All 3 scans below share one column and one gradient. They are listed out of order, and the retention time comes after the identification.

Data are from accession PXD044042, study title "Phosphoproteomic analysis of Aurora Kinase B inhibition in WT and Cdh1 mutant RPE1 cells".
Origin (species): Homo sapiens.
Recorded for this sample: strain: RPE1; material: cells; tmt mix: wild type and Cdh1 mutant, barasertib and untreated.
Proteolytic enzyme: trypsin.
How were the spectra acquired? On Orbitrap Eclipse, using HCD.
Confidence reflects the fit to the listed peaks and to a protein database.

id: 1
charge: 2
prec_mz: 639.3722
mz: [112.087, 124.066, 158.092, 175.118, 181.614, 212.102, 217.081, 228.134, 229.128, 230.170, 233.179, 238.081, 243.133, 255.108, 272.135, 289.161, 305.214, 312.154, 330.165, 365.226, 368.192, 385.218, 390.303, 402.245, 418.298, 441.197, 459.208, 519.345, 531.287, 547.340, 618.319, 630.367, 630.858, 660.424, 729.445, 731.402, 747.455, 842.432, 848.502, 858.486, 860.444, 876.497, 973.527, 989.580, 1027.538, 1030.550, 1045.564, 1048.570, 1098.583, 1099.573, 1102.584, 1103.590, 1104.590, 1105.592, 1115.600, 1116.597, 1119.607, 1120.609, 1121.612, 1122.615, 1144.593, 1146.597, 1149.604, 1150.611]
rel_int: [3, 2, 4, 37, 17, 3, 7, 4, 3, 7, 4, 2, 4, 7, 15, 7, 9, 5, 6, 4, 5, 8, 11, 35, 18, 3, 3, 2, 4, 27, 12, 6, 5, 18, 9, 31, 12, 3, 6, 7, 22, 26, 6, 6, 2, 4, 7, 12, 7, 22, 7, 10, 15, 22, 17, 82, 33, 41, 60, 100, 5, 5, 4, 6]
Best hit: (+304.21)-IEISELNR
Reliability: 99%
Matched peaks:
175.118: y1
289.161: y2
402.245: y3
531.287: y4
618.319: y5
731.402: y6
860.444: y7
418.298: b1
547.340: b2
660.424: b3
747.455: b4
876.497: b5
989.580: b6
158.092: y1-17
272.135: y2-17
385.218: y3-17
842.432: y7-18
729.445: b4-18
858.486: b5-18
390.303: a1
519.345: a2
848.502: a5
630.367: precursor-18^2
630.858: precursor-17^2
312.154: int. EIS-18
330.165: int. EIS
459.208: int. EISE
112.087: imm(R-17)
305.214: whole tag
Elution time: 39.6 minutes

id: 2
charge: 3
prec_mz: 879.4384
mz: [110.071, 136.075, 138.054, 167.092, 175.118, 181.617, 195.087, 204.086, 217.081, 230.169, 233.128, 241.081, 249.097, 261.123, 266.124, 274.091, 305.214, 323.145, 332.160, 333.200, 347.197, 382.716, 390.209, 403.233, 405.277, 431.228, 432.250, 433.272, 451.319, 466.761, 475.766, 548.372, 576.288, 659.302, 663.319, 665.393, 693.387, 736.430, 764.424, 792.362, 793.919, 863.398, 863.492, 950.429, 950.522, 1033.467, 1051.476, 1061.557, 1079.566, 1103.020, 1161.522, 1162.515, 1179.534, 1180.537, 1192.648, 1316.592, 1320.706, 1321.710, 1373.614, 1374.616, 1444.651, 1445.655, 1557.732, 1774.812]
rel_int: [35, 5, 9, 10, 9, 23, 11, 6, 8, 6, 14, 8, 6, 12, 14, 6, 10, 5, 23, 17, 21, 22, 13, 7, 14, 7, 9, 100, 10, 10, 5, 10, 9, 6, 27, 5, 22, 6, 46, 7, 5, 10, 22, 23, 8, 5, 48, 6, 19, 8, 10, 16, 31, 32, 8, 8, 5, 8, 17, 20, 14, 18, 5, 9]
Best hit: (+304.21)-QPYAVSELAGHQTSAESWGTGR
Reliability: 99%
Matched peaks:
175.118: y1
390.209: y4
576.288: y5
663.319: y6
332.160: y6^2
792.362: y7
863.398: y8
950.429: y9
1051.476: y10
1179.534: y11
1316.592: y12
1373.614: y13
1444.651: y14
1557.732: y15
433.272: b1
693.387: b3
764.424: b4
863.492: b5
950.522: b6
1079.566: b7
1192.648: b8
1320.706: b10
1033.467: y10-18
1161.522: y11-18
1162.515: y11-17
1061.557: b7-18
405.277: a1
665.393: a3
736.430: a4
167.092: int. GH-28
195.087: int. GH
217.081: int. SE
233.128: int. PY-28
261.123: int. PY
266.124: int. HQ
323.145: int. GHQ
431.228: int. PYAV
110.071: imm(H)
136.075: imm(Y)
305.214: whole tag
1180.537: y11 M+1
1321.710: b10 M+1
1374.616: y13 M+1
1445.655: y14 M+1
Elution time: 44.2 minutes

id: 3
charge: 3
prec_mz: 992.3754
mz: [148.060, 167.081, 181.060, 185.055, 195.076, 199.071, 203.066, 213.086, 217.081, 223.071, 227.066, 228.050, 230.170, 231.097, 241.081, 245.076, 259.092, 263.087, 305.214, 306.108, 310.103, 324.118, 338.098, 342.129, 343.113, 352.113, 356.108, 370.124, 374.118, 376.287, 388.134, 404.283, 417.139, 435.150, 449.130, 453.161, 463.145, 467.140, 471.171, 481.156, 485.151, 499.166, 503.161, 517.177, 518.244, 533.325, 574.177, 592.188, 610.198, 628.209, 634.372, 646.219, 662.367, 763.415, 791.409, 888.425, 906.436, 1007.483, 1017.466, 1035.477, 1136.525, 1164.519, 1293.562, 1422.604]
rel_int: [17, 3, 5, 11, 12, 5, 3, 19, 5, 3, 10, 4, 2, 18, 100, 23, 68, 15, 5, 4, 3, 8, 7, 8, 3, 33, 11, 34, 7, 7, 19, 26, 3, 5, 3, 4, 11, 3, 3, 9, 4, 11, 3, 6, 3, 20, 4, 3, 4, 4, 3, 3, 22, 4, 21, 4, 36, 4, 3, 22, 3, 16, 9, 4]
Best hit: (+304.21)-VEEEDEEEEEEEEEEEEEEDE
Reliability: 99%
Matched peaks:
148.060: y1
263.087: y2
404.283: b1
533.325: b2
662.367: b3
791.409: b4
906.436: b5
1035.477: b6
1164.519: b7
1293.562: b8
1422.604: b9
245.076: y2-18
374.118: y3-18
503.161: y4-18
888.425: b5-18
1017.466: b6-18
376.287: a1
634.372: a3
763.415: a4
1007.483: a6
1136.525: a7
370.124: int. EEE-18
388.134: int. EEE
517.177: int. EEEE
305.214: whole tag
Elution time: 25.2 minutes